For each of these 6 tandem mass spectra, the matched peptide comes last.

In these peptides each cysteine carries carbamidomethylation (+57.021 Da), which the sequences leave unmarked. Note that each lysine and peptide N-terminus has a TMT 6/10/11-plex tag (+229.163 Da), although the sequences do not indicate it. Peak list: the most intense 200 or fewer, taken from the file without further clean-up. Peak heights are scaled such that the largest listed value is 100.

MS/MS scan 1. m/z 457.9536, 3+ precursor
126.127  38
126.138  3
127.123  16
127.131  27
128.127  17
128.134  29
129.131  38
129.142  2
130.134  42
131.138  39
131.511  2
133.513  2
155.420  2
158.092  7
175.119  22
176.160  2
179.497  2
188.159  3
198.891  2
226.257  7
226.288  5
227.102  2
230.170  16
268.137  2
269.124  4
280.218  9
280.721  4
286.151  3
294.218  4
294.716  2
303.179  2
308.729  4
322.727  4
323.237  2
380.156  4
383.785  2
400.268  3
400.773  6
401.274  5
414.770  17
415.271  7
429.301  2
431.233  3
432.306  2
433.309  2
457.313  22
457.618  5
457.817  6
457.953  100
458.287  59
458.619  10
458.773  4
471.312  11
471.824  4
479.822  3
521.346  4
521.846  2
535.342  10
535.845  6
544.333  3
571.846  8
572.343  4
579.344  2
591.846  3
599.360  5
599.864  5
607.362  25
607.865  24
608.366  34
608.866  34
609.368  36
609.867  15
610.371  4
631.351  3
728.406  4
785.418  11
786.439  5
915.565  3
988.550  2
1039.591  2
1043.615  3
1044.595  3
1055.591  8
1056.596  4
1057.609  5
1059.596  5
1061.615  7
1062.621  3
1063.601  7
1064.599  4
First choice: KGPSLQQR (prob. 0.99)
Formula: C54[13C]8H108N16[15N]2O16
Explained intensity: 58%
Species: Homo sapiens
Fragment ions:
175.119  y1 +R
303.179  y2 +Q
431.233  y3 +Q
631.351  y5 +SL
728.406  y6 +P
785.418  y7 +G
294.218  b1++ +K
322.727  b2++ +G
414.770  b4++ +PS
471.312  b5++ +L
535.342  b6++ +Q
158.092  y1-NH3
286.151  y2-NH3
457.953  parent+++
230.170  intact tag
126.127  reporter
127.123  reporter
127.131  reporter
128.127  reporter
128.134  reporter
129.131  reporter
129.142  reporter
130.134  reporter
131.138  reporter
294.716  b1++ isotope
415.271  b4++ isotope
458.287  parent+++ isotope
458.619  parent+++ 2nd isotope
535.845  b6++ isotope

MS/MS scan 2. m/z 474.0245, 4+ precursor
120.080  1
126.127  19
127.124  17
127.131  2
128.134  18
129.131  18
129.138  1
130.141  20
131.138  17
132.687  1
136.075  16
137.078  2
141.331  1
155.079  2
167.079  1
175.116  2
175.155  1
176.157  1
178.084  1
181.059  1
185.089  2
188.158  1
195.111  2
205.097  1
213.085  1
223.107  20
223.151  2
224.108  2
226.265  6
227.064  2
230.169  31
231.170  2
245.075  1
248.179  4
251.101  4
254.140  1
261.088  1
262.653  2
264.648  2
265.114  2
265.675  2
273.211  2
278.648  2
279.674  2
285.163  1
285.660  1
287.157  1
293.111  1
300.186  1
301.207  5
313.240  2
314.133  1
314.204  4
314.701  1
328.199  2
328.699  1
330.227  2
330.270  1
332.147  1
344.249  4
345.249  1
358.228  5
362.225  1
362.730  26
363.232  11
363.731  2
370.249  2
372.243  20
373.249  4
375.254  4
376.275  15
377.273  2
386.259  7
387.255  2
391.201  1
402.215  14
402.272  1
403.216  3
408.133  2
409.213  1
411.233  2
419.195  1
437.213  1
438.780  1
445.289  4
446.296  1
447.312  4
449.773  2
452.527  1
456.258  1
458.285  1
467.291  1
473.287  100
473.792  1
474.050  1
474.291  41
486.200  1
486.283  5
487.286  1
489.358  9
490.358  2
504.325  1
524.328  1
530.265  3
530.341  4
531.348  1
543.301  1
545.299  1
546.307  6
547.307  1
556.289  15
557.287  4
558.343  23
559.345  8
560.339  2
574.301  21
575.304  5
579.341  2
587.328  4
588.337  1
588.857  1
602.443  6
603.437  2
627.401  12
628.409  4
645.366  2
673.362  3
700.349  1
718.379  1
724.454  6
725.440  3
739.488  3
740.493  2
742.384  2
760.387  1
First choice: QQTMELGHHILK (prob. 0.90)
Formula: C78[13C]8H143N21[15N]2O22S
Explained intensity: 29%
Species: Homo sapiens
Fragment ions:
376.275  y1 +K
489.358  y2 +L
602.443  y3 +I
739.488  y4 +H
370.249  y4++
438.780  y5++ +H
467.291  y6++ +G
358.228  b1 +Q
486.283  b2 +Q
587.328  b3 +T
718.379  b4 +M
579.341  y8-H2O++
645.366  y9-NH3++
700.349  b4-H2O
330.227  a1
458.285  a2
230.169  intact tag
126.127  reporter
127.124  reporter
127.131  reporter
128.134  reporter
129.131  reporter
129.138  reporter
130.141  reporter
131.138  reporter
231.170  intact tag isotope
487.286  b2 isotope
490.358  y2 isotope
588.337  b3 isotope
740.493  y4 isotope

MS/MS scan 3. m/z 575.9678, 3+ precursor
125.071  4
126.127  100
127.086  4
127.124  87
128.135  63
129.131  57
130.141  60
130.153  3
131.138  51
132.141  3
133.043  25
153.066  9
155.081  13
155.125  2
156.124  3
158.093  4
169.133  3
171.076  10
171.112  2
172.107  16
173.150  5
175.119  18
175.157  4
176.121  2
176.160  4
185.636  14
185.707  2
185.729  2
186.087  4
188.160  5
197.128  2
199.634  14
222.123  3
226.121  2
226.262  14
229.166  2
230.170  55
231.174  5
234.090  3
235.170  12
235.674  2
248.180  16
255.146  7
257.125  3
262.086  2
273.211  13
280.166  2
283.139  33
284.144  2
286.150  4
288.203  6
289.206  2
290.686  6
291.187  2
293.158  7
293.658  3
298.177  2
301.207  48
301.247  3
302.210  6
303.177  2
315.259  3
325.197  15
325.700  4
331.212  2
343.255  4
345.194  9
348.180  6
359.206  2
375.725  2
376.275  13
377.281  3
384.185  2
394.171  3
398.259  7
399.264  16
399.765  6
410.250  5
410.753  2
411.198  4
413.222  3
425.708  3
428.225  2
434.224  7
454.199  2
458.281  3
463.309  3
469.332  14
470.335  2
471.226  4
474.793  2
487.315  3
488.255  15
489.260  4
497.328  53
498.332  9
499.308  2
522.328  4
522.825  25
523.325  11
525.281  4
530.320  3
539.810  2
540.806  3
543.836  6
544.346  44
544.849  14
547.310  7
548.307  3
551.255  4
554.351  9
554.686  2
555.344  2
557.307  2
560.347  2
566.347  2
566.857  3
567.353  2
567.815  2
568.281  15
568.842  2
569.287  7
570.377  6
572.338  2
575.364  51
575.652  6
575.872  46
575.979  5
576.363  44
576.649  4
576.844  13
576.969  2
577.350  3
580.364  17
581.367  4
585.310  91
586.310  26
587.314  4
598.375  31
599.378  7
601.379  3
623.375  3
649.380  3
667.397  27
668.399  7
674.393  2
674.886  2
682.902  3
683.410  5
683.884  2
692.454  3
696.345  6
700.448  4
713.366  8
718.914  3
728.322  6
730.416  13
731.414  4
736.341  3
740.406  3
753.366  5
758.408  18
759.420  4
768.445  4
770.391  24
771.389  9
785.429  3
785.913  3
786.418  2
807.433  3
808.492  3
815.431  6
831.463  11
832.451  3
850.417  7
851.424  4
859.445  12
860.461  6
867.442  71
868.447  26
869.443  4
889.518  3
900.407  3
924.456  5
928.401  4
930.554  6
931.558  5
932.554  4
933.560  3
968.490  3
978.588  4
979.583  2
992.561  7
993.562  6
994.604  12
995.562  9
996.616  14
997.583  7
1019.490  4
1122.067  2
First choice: APVTCTPGQPGQQR (prob. 0.99)
Formula: C69[13C]4H121N22[15N]O23S
Explained intensity: 60%
Species: Homo sapiens
Fragment ions:
175.119  y1 +R
303.177  y2 +Q
488.255  y4 +GQ
585.310  y5 +P
293.158  y5++
713.366  y6 +Q
770.391  y7 +G
867.442  y8 +P
434.224  y8++
968.490  y9 +T
301.207  b1 +A
398.259  b2 +P
497.328  b3 +V
598.375  b4 +T
758.408  b5 +C
859.445  b6 +T
158.093  y1-NH3
286.150  y2-NH3
413.222  y3-H2O
471.226  y4-NH3
568.281  y5-NH3
696.345  y6-NH3
753.366  y7-NH3
850.417  y8-NH3
425.708  y8-NH3++
580.364  b4-H2O
273.211  a1
469.332  a3
570.377  a4
730.416  a5
831.463  a6
127.086  internal-PG-CO
155.081  internal-PG
169.133  internal-PV-CO
186.087  internal-GQ
197.128  internal-PV
234.090  internal-TC-CO
257.125  internal-QQ
262.086  internal-TC
280.166  internal-PVT-H2O
283.139  internal-PGQ
298.177  internal-PVT
384.185  internal-TPGQ
411.198  internal-QPGQ
133.043  imm(C(cam))
230.170  intact tag
126.127  reporter
127.124  reporter
128.135  reporter
129.131  reporter
130.141  reporter
131.138  reporter
132.141  reporter isotope
176.121  y1 isotope
231.174  intact tag isotope
284.144  internal-PGQ isotope
293.658  y5++ isotope
302.210  b1 isotope
470.335  a3 isotope
489.260  y4 isotope
498.332  b3 isotope
569.287  y5-NH3 isotope
581.367  b4-H2O isotope
586.310  y5 isotope
587.314  y5 2nd isotope
599.378  b4 isotope
731.414  a5 isotope
771.389  y7 isotope
851.424  y8-NH3 isotope
868.447  y8 isotope
869.443  y8 2nd isotope

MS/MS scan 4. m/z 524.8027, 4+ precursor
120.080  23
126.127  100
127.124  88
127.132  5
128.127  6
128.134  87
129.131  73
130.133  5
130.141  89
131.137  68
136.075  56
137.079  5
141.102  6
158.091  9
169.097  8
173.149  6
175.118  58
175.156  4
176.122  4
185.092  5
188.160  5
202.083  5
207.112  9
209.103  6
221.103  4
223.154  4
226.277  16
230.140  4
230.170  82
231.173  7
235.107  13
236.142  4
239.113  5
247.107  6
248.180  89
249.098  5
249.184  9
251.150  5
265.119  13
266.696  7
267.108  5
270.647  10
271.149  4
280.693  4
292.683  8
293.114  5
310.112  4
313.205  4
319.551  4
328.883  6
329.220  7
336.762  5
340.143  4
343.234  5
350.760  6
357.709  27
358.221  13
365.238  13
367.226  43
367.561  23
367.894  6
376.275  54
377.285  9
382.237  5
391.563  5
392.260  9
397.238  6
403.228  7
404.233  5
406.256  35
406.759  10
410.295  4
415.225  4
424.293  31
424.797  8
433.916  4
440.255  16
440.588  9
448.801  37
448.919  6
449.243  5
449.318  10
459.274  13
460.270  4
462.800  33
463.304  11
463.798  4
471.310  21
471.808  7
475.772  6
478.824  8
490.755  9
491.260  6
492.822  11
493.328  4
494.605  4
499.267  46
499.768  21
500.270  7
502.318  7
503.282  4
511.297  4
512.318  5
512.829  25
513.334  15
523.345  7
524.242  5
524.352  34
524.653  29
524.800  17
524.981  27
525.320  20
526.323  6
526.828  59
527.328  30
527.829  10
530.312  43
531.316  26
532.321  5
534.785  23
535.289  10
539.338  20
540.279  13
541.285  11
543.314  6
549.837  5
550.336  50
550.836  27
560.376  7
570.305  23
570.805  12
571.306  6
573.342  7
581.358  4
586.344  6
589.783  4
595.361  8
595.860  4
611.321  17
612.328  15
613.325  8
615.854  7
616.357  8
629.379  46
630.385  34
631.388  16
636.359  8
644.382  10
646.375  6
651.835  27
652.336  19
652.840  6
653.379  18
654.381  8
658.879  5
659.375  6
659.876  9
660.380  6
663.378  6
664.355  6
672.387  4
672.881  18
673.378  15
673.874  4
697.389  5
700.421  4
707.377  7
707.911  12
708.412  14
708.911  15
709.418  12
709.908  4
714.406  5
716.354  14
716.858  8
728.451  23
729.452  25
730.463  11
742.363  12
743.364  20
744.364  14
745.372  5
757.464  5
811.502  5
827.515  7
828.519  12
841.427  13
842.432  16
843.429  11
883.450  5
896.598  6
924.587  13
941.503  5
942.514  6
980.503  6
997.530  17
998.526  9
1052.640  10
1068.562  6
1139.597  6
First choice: KLFHDMNVNYK (prob. 0.99)
Formula: C88[13C]12H157N20[15N]3O23S
Explained intensity: 40%
Species: Homo sapiens
Fragment ions:
376.275  y1 +K
539.338  y2 +Y
653.379  y3 +N
997.530  y6 +MNV
499.267  y6++
350.760  b2++ +KL
424.293  b3++ +F
492.822  b4++ +H
328.883  b4+++
550.336  b5++ +D
367.226  b5+++
615.854  b6++ +M
672.881  b7++ +N
448.919  b7+++
636.359  y3-NH3
980.503  y6-NH3
490.755  y6-NH3++
524.800  parent++++
120.080  imm(F)
136.075  imm(Y)
230.170  intact tag
126.127  reporter
127.124  reporter
127.132  reporter
128.127  reporter
128.134  reporter
129.131  reporter
130.133  reporter
130.141  reporter
131.137  reporter
137.079  imm(Y) isotope
231.173  intact tag isotope
329.220  b4+++ isotope
367.561  b5+++ isotope
367.894  b5+++ 2nd isotope
424.797  b3++ isotope
491.260  y6-NH3++ isotope
493.328  b4++ isotope
499.768  y6++ isotope
500.270  y6++ 2nd isotope
550.836  b5++ isotope
616.357  b6++ isotope
654.381  y3 isotope
673.378  b7++ isotope
673.874  b7++ 2nd isotope
998.526  y6 isotope

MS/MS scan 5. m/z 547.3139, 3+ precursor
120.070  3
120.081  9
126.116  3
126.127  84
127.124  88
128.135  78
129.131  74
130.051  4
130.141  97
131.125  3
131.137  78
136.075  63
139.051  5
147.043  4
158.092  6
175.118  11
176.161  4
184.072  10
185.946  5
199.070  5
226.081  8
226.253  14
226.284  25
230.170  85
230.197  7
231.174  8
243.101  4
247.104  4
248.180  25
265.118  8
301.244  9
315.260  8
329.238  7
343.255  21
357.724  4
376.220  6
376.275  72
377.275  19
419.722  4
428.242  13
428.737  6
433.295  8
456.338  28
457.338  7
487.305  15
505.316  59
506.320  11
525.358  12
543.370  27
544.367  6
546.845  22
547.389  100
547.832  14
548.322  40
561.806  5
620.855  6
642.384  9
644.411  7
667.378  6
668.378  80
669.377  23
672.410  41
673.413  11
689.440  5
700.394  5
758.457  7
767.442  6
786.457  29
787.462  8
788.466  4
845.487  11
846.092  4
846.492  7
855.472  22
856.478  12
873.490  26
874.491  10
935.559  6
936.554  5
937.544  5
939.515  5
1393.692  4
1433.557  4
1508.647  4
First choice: LISENSVYEK (prob. 0.99)
Formula: C68[13C]8H124N14[15N]2O23
Explained intensity: 72%
Species: Homo sapiens
Fragment ions:
376.275  y1 +K
505.316  y2 +E
668.378  y3 +Y
767.442  y4 +V
343.255  b1 +L
456.338  b2 +I
543.370  b3 +S
672.410  b4 +E
786.457  b5 +N
873.490  b6 +S
487.305  y2-H2O
525.358  b3-H2O
855.472  b6-H2O
315.260  a1
758.457  a5
845.487  a6
136.075  imm(Y)
230.170  intact tag
126.116  reporter
126.127  reporter
127.124  reporter
128.135  reporter
129.131  reporter
130.141  reporter
131.137  reporter
231.174  intact tag isotope
377.275  y1 isotope
457.338  b2 isotope
506.320  y2 isotope
669.377  y3 isotope
673.413  b4 isotope
787.462  b5 isotope
788.466  b5 2nd isotope
846.492  a6 isotope
856.478  b6-H2O isotope
874.491  b6 isotope

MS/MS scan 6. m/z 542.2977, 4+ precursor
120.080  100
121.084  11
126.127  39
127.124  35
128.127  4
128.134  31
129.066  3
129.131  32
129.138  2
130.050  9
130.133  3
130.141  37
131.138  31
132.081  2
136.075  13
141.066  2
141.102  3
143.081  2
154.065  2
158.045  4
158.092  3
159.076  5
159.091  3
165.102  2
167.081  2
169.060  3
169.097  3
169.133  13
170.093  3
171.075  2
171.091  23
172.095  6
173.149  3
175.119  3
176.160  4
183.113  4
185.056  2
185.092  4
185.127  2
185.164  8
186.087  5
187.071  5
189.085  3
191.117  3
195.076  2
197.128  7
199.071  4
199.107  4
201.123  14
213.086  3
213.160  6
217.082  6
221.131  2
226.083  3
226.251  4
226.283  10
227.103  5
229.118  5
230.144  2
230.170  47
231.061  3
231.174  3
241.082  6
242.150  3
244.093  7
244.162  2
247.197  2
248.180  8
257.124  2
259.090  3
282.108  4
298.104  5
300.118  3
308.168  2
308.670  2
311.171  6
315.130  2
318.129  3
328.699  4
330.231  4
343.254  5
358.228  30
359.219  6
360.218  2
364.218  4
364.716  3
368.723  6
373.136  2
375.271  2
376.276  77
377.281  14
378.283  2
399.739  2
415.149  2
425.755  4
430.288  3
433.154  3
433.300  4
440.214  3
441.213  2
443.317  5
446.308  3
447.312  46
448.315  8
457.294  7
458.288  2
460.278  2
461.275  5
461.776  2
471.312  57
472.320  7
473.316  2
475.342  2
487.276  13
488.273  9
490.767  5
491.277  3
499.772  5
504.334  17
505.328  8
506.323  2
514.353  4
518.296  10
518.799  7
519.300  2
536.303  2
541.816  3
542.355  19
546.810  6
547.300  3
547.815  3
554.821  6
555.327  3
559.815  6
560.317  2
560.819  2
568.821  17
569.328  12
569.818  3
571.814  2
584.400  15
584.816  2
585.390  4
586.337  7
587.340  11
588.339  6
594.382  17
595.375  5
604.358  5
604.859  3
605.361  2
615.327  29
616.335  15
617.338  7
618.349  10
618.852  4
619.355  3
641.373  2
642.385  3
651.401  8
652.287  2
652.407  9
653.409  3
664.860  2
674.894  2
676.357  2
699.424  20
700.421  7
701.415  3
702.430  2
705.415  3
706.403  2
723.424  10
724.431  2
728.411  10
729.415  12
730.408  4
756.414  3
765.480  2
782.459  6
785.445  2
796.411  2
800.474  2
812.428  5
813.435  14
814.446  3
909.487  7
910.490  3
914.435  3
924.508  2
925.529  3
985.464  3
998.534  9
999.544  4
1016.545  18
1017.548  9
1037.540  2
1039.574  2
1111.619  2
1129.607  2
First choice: QLLDTTDIQGEEFAK (prob. 0.99)
Formula: C90[13C]8H158N20[15N]2O32
Explained intensity: 55%
Species: Homo sapiens
Fragment ions:
376.276  y1 +K
447.312  y2 +A
594.382  y3 +F
723.424  y4 +E
909.487  y6 +GE
1037.540  y7 +Q
358.228  b1 +Q
471.312  b2 +L
584.400  b3 +L
699.424  b4 +D
800.474  b5 +T
1016.545  b7 +TD
430.288  y2-NH3
705.415  y4-H2O
706.403  y4-NH3
782.459  b5-H2O
998.534  b7-H2O
1111.619  b8-H2O
330.231  a1
443.317  a2
158.092  internal-QG-CO
159.076  internal-GE-CO
169.060  internal-GE-H2O
186.087  internal-QG
187.071  internal-GE
189.085  internal-DT-CO
199.071  internal-DT-H2O
201.123  internal-LD-CO
217.082  internal-DT
229.118  internal-LD
241.082  internal-EE-H2O
242.150  internal-IQ
259.090  internal-EE
300.118  internal-DTT-H2O
315.130  internal-QGE
318.129  internal-DTT
433.154  internal-DTTD
120.080  imm(F)
230.170  intact tag
126.127  reporter
127.124  reporter
128.127  reporter
128.134  reporter
129.131  reporter
129.138  reporter
130.133  reporter
130.141  reporter
131.138  reporter
121.084  imm(F) isotope
231.174  intact tag isotope
377.281  y1 isotope
378.283  y1 2nd isotope
448.315  y2 isotope
472.320  b2 isotope
700.421  b4 isotope
724.431  y4 isotope
910.490  y6 isotope
999.544  b7-H2O isotope
1017.548  b7 isotope

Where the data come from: The sample under study is from Homo sapiens. The sample: strain: SaOS-2; material: osteosarcoma cells; tmt mix: MST4 overexpression and empty vector control, three replicates each. enzyme=trypsin. The peptide ions were fragmented by HCD; the mass spectrometer was Orbitrap Fusion.